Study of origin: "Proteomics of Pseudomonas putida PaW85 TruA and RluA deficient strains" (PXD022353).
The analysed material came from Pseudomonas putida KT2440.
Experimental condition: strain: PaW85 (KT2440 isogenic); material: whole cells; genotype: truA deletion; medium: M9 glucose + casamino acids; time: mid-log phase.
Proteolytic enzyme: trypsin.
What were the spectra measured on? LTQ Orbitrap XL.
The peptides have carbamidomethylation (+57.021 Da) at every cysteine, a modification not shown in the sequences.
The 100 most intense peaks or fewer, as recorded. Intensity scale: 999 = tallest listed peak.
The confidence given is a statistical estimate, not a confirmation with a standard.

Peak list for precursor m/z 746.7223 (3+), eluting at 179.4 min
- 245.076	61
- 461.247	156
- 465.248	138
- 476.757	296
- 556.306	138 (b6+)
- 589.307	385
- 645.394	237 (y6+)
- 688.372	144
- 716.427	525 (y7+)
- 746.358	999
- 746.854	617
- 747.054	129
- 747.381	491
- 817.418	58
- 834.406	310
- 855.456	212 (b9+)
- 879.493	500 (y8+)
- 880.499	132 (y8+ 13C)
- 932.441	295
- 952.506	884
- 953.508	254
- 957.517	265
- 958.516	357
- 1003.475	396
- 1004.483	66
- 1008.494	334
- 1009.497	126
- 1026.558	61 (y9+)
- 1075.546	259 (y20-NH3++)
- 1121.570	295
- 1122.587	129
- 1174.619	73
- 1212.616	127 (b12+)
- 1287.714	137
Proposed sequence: AGIDKAPTTLDEFYAAADKLK
How sure: 90%
Alternative assignments: none close
Mods: none | Theoretical neutral mass: 2237.1580 Da | Error: -5.8 ppm | Bond coverage: 6 of 20 | Protein: Mannose/glucose ABC transporter, glucose-binding periplasmic protein (gtsA, Q88P38) | Position in protein: 160-180 | Protein's organism: Pseudomonas putida